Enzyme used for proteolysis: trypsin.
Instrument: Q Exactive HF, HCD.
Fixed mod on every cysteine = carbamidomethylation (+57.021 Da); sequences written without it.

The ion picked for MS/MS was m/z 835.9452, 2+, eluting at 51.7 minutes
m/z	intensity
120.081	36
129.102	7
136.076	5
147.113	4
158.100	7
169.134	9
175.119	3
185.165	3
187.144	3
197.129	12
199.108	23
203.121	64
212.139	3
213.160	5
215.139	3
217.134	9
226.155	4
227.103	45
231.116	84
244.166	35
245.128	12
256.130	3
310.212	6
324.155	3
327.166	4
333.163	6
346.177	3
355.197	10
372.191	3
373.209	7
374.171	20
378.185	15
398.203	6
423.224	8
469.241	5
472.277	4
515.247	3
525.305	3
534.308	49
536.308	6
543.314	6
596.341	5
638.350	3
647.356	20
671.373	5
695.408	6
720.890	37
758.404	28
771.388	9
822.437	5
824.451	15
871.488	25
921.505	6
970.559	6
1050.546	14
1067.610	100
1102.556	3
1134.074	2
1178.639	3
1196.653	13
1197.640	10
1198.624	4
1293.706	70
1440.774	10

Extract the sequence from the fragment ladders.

The precursor ion at m/z 835.9452 carries charge 2+, so its neutral mass is 1669.876 Da.

Start at 19.018 (water plus a proton) and follow the y series from the C-terminus:
y1 147.113: +128.095 = K
y2 244.166: +97.053 = P
y3 373.209: +129.043 = E
y4 472.277: +99.068 = V
y5 543.314: +71.037 = A
y6 671.373: +128.059 = Q
y7 758.404: +87.031 = S
y8 871.488: +113.084 = L/I
y9 970.559: +99.071 = V
y10 1067.610: +97.051 = P
y11 1196.653: +129.043 = E
y12 1293.706: +97.053 = P
y13 1440.774: +147.068 = F
The whole peptide (MH+) lies 230.11 above the last y ion, matching perhaps E + T, or M + V (order unknown)

b series, N-terminal end first, starting from the mass of a proton (1.007):
b2 231.116: +230.109 = perhaps E + T, or M + V (order unknown)
b3 378.185: +147.069 = F

From these steps alone: {230.109}FPEPVLSQAVEPK. I and L are not distinguished.

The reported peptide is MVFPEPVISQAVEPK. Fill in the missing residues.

Gap 230.109 -> MV (230.109)
Whole peptide: calculated 1669.875 Da, measured 1669.876.

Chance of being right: 99%
Peaks accounted for:
* 1067.610 = y10
* 231.116 = b2
* 1293.706 = y12
* 203.121 = a2
* 534.308 = y10++
* 227.103 = PE internal
* 720.890 = y13++
* 120.081 = immonium F
* 244.166 = y2
* 758.404 = y7
* 871.488 = y8
* 199.108 = PE-CO internal
* 647.356 = y12++
* 374.171 = FPE internal
* 378.185 = b3
* 1196.653 = y11
* 245.128 = FP internal
* 197.129 = PV internal
* 1440.774 = y13
* 355.197 = y3-H2O
* 217.134 = FP-CO internal
* 169.134 = PV-CO internal
* 423.224 = PEPV internal
* 373.209 = y3
* 129.102 = y1-H2O
* 536.308 = PEPVI internal
* 543.314 = y5
* 970.559 = y9
* 310.212 = PVI internal
* 213.160 = VI internal
* 596.341 = PVISQA internal
* 671.373 = y6
* 226.155 = y2-H2O
* 147.113 = y1
* 472.277 = y4
* 324.155 = PEP internal
* 638.350 = y12-H2O++
* 185.165 = VI-CO internal
* 525.305 = y5-H2O
* 1178.639 = y11-H2O